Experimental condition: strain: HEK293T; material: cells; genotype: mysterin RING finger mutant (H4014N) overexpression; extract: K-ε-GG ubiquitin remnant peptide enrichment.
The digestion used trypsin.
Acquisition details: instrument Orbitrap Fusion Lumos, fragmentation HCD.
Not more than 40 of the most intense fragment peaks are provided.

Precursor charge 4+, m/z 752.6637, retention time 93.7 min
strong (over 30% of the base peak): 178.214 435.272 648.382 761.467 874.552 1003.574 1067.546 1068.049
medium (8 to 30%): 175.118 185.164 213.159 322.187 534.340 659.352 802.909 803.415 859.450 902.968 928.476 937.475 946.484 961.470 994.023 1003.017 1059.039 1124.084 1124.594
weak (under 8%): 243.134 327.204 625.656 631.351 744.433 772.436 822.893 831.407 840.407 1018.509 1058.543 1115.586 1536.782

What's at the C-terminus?
Arginine (R)

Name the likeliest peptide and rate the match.
VLGEAQTK[+114.0429]AQHQQALSSLELLNVLFR, probability 0.99

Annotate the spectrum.
175.12 -> y1, 185.16 -> a2, 213.16 -> b2, 243.13 -> int(LE), 322.19 -> y2, 327.20 -> int(LNV), 435.27 -> y3, 534.34 -> y4, 631.35 -> y5-NH3, 648.38 -> y5, 744.43 -> y6-NH3, 761.47 -> y6, 802.91 -> b14²⁺, 803.42 -> b14²⁺+i, 859.45 -> b15²⁺, 874.55 -> y7, 902.97 -> b16²⁺, 937.48 -> b17-H2O²⁺, 946.48 -> b17²⁺, 994.02 -> b18-H2O²⁺, 1003.02 -> b18²⁺, 1058.54 -> b19-H2O²⁺, 1059.04 -> b19-NH3²⁺, 1067.55 -> b19²⁺, 1068.05 -> b19²⁺+i, 1115.59 -> b20-NH3²⁺, 1124.08 -> b20²⁺, 1124.59 -> b20²⁺+i